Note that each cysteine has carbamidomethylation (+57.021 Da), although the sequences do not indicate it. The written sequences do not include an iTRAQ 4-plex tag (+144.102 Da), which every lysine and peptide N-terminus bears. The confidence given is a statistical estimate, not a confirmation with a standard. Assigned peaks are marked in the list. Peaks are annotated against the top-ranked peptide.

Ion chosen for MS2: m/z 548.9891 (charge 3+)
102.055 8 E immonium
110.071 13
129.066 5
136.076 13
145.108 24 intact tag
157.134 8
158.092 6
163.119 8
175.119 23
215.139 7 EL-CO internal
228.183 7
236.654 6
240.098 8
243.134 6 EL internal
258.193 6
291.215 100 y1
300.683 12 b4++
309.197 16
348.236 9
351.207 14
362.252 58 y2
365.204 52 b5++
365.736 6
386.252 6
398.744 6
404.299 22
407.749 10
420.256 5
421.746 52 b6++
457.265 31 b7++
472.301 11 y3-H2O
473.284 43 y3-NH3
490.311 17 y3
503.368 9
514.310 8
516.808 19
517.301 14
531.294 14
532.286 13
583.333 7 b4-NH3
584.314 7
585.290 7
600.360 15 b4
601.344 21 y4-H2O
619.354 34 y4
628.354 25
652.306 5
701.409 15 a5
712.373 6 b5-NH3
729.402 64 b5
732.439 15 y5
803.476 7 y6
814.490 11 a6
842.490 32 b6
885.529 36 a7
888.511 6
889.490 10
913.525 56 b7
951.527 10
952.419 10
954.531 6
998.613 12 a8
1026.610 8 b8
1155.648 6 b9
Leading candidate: RVAEELALEQAK
Reliability: 0.99
Formula: C66[13C]6H125N19[15N]2O22; Precursor mass error: +0.3 ppm; Explained intensity: 68%; Backbone bonds with an ion: 8 of 11; Protein's organism: Mus musculus; Neutral mass: 1643.945 Da; Residues whose order the peaks leave open: R1-E4

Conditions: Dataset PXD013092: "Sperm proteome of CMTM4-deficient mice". Taxonomy: Mus musculus. The sample: material: sperm; itraq mix: Cmtm4 knockout and wild type. The digesting enzyme was trypsin. Analysis was carried out on Q Exactive.